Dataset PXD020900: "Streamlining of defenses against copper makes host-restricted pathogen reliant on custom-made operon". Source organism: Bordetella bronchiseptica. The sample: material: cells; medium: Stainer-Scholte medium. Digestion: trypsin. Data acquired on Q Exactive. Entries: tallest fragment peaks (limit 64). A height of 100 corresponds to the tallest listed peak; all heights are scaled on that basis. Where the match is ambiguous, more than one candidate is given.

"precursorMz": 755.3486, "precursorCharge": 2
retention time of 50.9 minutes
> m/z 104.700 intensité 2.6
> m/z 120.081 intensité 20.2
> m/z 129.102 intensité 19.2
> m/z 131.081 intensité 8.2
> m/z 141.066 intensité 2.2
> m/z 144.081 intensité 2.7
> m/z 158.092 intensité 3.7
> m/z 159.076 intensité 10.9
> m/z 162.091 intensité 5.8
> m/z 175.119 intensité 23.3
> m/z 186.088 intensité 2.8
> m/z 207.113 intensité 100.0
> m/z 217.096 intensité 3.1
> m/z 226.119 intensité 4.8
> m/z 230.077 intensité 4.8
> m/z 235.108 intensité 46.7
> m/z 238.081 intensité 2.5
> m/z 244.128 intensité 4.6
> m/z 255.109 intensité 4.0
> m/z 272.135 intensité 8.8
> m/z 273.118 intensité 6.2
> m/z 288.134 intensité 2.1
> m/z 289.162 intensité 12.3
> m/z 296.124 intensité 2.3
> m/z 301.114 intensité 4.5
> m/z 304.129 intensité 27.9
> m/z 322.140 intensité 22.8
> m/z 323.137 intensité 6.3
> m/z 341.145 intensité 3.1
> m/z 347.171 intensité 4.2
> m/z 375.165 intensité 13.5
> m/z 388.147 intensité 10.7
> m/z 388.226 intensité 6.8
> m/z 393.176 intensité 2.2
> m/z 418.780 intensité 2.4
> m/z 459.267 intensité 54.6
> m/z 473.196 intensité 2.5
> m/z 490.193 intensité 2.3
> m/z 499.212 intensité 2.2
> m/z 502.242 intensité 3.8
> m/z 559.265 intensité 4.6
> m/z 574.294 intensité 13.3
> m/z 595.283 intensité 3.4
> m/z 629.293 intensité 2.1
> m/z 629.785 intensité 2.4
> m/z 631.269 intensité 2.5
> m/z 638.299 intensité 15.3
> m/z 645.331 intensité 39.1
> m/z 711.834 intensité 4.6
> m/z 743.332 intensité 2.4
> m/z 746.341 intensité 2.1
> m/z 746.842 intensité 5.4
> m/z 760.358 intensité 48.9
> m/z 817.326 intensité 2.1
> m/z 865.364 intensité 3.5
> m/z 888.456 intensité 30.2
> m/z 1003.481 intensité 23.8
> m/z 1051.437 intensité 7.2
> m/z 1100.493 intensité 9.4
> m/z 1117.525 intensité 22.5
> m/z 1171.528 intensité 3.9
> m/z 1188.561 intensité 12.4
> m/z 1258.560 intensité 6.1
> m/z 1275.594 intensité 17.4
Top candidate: SFSANDKDADAVNR - firm
Modified residues: none
Theoretical neutral mass: 1508.6855 Da
Mass error: -1.9 ppm
Matched intensity: 91%
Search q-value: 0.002
Organism: Bordetella bronchiseptica
Precursor neutral mass: 1508.683 Da
Order taken from the database: none
Annotated peaks:
ion	m/z
immonium F	120.081
internal-SA-CO	131.081
internal-SA-H2O	141.066
y1-NH3	158.092
internal-SA	159.076
y1	175.119
internal-AN	186.088
a2	207.113
b2-H2O	217.096
internal-ND	230.077
b2	235.108
internal-DK	244.128
internal-SAN-H2O	255.109
y2-NH3	272.135
internal-SAN	273.118
y2	289.162
internal-AND	301.114
b3-H2O	304.129
b3	322.140
b4-H2O	375.165
internal-SAND	388.147
y3	388.226
b4	393.176
y4	459.267
internal-NDKD	473.196
b5-NH3	490.193
y9^2	502.242
y10^2	559.265
y5	574.294
y12-H2O^2	629.293
y12-NH3^2	629.785
y12^2	638.299
y6	645.331
y13^2	711.834
y7-NH3	743.332
parent-H2O^2	746.341
parent-NH3^2	746.842
y7	760.358
b8	865.364
y8	888.456
y9	1003.481
b10	1051.437
y10-NH3	1100.493
y10	1117.525
y11-NH3	1171.528
y11	1188.561
y12-NH3	1258.560
y12	1275.594